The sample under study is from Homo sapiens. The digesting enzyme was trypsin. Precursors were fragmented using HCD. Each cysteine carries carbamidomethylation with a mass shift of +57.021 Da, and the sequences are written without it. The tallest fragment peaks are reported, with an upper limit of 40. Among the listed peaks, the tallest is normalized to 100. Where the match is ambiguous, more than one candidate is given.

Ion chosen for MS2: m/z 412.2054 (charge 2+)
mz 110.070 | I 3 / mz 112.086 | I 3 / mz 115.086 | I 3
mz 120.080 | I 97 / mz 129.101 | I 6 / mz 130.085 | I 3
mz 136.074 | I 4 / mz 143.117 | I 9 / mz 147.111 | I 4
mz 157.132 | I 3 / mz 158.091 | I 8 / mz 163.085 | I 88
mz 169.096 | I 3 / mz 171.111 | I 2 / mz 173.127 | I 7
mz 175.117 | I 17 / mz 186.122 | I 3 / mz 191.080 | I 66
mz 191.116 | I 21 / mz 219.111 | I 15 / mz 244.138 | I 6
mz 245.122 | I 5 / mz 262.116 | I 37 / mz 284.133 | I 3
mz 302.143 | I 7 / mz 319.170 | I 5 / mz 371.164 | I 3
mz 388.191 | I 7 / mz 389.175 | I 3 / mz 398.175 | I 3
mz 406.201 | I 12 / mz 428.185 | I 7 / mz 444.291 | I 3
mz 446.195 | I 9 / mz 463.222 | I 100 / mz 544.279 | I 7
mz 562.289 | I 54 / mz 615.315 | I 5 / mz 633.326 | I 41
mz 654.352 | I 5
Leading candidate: [Carbamyl]-FAVGSGSR
Confidence: confident
Molecular formula: C34H54N12O12 | Calculated monoisotopic mass: 822.3984 Da | Matched intensity: 86% | Source protein: Actin-related protein 2/3 complex subunit 1B (ARPC1B, O15143) | Location: 111-118 | Protein's organism: Homo sapiens | Order not shown by the fragments: G6-S7
Ions assigned:
- 112.086: imm. R-NH3
- 120.080: imm. F
- 143.117: internal AV-CO
- 158.091: y1-NH3
- 163.085: a1
- 171.111: internal AV
- 175.117: y1
- 191.080: b1
- 244.138: y2-H2O
- 245.122: y2-NH3
- 262.116: b2
- 302.143: y3-NH3
- 319.170: y3
- 388.191: y4-H2O
- 389.175: y4-NH3
- 406.201: y4
- 446.195: y5-NH3
- 463.222: y5
- 544.279: y6-H2O
- 562.289: y6
- 615.315: y7-H2O
- 633.326: y7